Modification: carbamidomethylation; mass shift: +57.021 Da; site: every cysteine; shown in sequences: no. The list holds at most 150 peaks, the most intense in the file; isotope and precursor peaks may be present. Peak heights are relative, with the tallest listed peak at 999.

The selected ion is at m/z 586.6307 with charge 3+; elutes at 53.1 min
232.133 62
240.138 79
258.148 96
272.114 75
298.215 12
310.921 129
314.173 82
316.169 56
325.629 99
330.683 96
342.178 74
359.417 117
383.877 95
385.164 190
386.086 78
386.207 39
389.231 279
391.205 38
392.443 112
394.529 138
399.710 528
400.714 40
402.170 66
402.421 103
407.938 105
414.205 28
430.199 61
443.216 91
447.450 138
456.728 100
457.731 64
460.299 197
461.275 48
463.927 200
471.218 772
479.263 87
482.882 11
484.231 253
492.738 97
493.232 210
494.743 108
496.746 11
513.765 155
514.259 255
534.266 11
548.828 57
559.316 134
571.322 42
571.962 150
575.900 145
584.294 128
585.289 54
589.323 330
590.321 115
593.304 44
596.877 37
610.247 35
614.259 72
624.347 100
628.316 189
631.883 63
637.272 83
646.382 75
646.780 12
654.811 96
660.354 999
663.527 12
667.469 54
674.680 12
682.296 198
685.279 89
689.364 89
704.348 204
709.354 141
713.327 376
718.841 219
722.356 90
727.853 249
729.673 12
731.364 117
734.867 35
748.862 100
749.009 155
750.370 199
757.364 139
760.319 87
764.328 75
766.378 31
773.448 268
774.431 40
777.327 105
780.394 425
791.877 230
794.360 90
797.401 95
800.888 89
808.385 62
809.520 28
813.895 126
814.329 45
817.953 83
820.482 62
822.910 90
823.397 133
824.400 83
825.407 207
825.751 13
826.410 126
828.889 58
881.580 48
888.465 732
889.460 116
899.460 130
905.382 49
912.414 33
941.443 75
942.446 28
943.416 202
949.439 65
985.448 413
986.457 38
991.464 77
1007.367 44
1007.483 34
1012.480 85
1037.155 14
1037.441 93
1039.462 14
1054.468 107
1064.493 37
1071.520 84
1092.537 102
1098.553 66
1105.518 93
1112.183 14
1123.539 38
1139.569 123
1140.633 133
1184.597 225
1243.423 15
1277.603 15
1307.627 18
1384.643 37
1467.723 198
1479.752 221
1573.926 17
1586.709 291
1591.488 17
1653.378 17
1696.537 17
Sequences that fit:
* LFGSITNIDIAEALEK + an aluminium ion in place of three protons (+23.958 Da) (site open), probability 40%
* anything else, probability 60%
Precursor neutral mass: 1756.870 Da
Labelled peaks: y6 = 660.354 | b9 = 985.448 | y5 = 589.323 | y7 = 773.448 | y14-H2O = 1479.752 | y15-H2O^2+ = 813.895 | y10 = 1139.569 | y5 isotope = 590.321 | y6^2+ = 330.683 | y2-H2O = 258.148 | y15^2+ = 822.910 | b10 = 1098.553 | y5-H2O = 571.322 | b9 isotope = 986.457 | y8 = 912.414

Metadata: Sample from Flavobacterium johnsoniae. For digestion, trypsin was used. MS used: timsTOF Pro.